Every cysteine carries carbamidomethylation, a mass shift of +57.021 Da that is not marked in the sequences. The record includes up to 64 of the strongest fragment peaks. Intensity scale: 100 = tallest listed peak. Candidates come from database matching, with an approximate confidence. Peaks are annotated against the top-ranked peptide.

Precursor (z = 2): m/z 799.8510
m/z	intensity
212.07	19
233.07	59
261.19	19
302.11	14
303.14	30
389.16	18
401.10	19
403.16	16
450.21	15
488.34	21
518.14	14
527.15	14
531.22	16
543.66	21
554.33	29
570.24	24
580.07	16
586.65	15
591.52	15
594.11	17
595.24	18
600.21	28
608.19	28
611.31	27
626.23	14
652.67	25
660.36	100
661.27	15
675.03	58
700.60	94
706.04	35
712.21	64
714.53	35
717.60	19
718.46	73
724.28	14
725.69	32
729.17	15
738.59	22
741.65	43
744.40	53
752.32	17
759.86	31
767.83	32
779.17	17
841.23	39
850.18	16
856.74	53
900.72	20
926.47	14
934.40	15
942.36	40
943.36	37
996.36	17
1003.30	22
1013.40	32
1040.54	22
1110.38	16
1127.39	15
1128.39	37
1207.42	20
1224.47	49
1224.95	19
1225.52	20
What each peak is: y5 = 611.31 | y6 = 712.21 | y7 = 841.23 | y8 = 942.36 | y9 = 1013.40 | y10 = 1127.39 | y11 = 1224.47 | b2 = 261.19 | y9-NH3 = 996.36 | y10-NH3 = 1110.38 | y11-NH3 = 1207.42 | a2 = 233.07
Proposed peptide: FINPNATETCSCGK
Estimated probability: 99%
Formula: C65H103N19O24S2
Calculated mass: 1597.6865 Da
Error: +0.6 ppm
Explained intensity: 22%
Bonds covered: 8 of 13
Protein match: HesB (hesB, Q9KJL2)

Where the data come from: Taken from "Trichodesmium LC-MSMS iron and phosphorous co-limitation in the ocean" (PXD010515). The origin of the sample is Trichodesmium erythraeum IMS101. The proteins underwent trypsin digestion. Acquired on Orbitrap Fusion. Fragment m/z values are accurate only to about 0.5.